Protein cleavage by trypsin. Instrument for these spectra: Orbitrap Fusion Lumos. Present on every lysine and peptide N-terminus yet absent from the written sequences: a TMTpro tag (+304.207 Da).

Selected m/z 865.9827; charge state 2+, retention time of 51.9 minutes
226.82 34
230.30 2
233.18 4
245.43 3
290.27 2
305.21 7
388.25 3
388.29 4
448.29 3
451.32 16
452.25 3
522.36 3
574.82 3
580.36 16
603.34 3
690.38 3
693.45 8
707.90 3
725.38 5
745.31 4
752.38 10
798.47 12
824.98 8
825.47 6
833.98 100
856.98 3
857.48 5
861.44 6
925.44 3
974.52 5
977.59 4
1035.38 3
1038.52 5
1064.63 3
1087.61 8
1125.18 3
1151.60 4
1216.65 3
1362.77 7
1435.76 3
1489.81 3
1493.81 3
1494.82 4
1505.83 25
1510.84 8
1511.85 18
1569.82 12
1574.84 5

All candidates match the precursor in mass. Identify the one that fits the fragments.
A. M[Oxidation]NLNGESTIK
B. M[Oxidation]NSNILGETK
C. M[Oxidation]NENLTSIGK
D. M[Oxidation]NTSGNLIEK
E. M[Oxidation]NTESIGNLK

Chosen: D (M[Oxidation]NTSGNLIEK). Matched ions (b and y): 2 for A, 2 for B, 2 for C, 9 for D and 3 for E.

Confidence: confident
Explained peaks: 833.98 parent-CH4SO++, 451.32 y1, 580.36 y2, 693.45 y3, 1087.61 b8-CH4SO, 305.21 tag ion, 861.44 b6-CH4SO, 857.48 parent-NH3++, 1038.52 b7, 974.52 b7-CH4SO, 1151.60 b8, 977.59 y6, 690.38 b4-CH4SO, 1064.63 y7, 856.98 parent-H2O++, 452.25 b1, 1216.65 b9-CH4SO, 603.34 b3-CH4SO, 925.44 b6